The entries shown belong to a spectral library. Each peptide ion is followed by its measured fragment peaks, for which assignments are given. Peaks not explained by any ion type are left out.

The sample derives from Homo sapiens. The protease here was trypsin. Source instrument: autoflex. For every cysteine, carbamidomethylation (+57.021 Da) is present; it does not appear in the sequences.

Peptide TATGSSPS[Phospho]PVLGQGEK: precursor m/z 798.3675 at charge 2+
276.156 112 y2
461.242 138 y4
487.215 367 b6-H2O
497.267 167 y10-H3PO4^2
518.254 255 y5
589.778 106 y11^2
631.335 930 y6
652.793 106 y13-H2O^2
661.805 143 y13^2
712.325 542 y14^2
747.849 145 y15^2
749.389 244 p-H3PO4^2
789.375 225 p-H2O^2
827.466 384 y8
867.415 177 b10-H3PO4
896.493 147 y9-H3PO4
993.538 153 y10-H3PO4
994.446 107 y9
1091.509 999 y10
Confidence: 0.99

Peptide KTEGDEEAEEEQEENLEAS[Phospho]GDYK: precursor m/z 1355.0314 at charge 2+
292.169 45 y2-H2O
310.175 120 y2
359.198 34 b3
482.228 52 y4
531.244 73 b5
622.284 255 y6-H3PO4
649.216 38 y5
660.287 51 b6
720.267 40 y6
751.319 163 y7-H3PO4
789.333 65 b7
849.313 28 y7
860.368 75 b8
865.332 38 b15-H2O^2
989.401 91 b9
1118.447 44 b10
1191.464 30 b21-H2O^2
1205.468 38 y10
1306.042 471 p-H3PO4^2
1306.545 999 p-H3PO4^2 isotope
1346.006 33 p-H2O^2
1357.554 29 b12-H2O
Confidence: 0.99

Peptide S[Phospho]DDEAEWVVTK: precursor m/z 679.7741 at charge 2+
245.076 38 internal DE
248.159 161 y2
300.084 285 b3-H3PO4
347.232 230 y3
398.061 39 b3
429.121 366 b4-H3PO4
446.295 223 y4
486.236 32 internal AEWV
499.102 24 a4
500.158 222 b5-H3PO4
527.102 104 b4
530.243 27 y9-NH3^2
587.277 30 y10-H2O^2
598.134 71 b5
629.201 331 b6-H3PO4
630.787 999 p-H3PO4^2
632.372 522 y5
727.177 84 b6
743.401 53 y6-H2O
761.419 540 y6
815.291 112 b7-H3PO4
832.452 777 y7
913.261 56 b7
914.347 168 b8-H3PO4
943.483 77 y8-H2O
961.495 439 y8
1013.423 27 b9-H3PO4
1076.523 125 y9
1114.464 26 b10-H3PO4
1191.547 48 y10
Confidence: 0.99

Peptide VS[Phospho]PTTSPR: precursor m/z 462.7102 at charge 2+
255.145 34 y2-NH3
272.168 60 y2
329.677 74 y6^2
342.175 25 y3-NH3
359.203 74 y3
364.188 54 y7-H3PO4^2
413.725 184 p-H3PO4^2
442.239 36 y4-H2O
447.161 27 b4-H2O
460.248 576 y4
543.286 101 y5-H2O
555.270 29 b6-H3PO4
561.296 999 y5
658.348 664 y6
727.369 175 y7-H3PO4
825.344 39 y7
Confidence: 0.99